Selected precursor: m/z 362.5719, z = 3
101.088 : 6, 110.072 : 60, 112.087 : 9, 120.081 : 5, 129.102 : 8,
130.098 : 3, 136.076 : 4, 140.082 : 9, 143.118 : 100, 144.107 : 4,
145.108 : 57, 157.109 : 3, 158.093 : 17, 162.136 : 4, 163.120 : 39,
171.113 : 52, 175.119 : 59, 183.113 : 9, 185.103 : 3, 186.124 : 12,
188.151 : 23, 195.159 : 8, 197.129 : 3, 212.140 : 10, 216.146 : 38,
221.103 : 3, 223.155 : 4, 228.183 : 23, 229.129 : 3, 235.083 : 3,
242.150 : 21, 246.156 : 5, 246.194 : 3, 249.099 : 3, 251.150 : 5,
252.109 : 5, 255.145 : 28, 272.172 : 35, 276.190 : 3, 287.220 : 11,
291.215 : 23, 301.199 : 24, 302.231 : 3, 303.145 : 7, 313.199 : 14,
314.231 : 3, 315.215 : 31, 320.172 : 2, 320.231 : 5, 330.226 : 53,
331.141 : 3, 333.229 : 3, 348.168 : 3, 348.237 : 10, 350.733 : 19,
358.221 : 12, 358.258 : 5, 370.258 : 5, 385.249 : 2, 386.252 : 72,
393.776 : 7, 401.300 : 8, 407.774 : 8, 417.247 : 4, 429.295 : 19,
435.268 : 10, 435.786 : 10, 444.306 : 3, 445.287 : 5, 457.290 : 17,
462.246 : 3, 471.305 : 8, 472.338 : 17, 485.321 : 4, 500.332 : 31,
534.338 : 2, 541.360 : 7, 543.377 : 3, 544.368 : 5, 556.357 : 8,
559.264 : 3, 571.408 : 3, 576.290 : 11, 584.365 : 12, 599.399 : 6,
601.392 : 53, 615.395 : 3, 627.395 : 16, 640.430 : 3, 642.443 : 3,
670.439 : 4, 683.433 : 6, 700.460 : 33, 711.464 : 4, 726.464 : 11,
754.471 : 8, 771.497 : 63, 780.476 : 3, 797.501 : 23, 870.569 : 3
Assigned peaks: 175.119 -> y1, 272.172 -> y2, 544.368 -> y3, 601.392 -> y4, 301.199 -> y4 2+, 700.460 -> y5, 350.733 -> y5 2+, 771.497 -> y6, 870.569 -> y7, 435.786 -> y7 2+, 216.146 -> b1, 315.215 -> b2, 386.252 -> b3, 485.321 -> b4, 407.774 -> b6 2+, 157.109 -> y1-H2O, 158.093 -> y1-NH3, 255.145 -> y2-NH3, 584.365 -> y4-NH3, 683.433 -> y5-NH3, 754.471 -> y6-NH3, 188.151 -> a1, 287.220 -> a2, 358.258 -> a3, 143.118 -> int. VA-CO, 171.113 -> int. VA, 302.231 -> int. GK[+144.1021]-CO, 330.226 -> int. GK[+144.1021], 370.258 -> int. K[+144.1021]P, 429.295 -> int. VGK[+144.1021], 500.332 -> int. AVGK[+144.1021], 112.087 -> imm R-NH3, 145.108 -> whole tag
Peptide: [+144.1021]-AVAVGK[+144.1021]PR (0.99)
Elemental formula: C43[13C]6H88N14[15N]2O11; Theoretical neutral mass: 1084.6960 Da; Matched intensity: 62%; Bonds covered: 7 of 7; Specificity: one end was not made by the enzyme

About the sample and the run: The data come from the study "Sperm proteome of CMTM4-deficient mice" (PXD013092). Source species: Mus musculus. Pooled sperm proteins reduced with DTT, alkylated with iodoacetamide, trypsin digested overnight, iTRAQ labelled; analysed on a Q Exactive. Conditions of this sample: material: sperm; itraq mix: Cmtm4 knockout and wild type. Protease: trypsin. The peptides were measured on Q Exactive.